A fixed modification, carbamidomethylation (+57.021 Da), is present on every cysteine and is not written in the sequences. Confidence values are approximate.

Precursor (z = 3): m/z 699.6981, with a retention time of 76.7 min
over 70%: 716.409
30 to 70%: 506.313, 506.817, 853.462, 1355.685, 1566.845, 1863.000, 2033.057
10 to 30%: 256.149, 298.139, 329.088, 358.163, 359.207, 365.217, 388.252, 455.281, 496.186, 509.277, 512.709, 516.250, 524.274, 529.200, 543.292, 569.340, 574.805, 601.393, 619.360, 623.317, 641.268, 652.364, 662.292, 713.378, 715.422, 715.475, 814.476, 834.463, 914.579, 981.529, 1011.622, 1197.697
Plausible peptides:
1. SM[Oxidation]PTVNLSGLDLHPPVTFR (0.60)
Ions assigned:
ion	m/z
y5	619.360
y6	716.409
y7	853.462
y17	1863.000

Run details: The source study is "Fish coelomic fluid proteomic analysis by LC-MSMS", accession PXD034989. Proteolytic enzyme: trypsin. Which instrument? timsTOF Pro.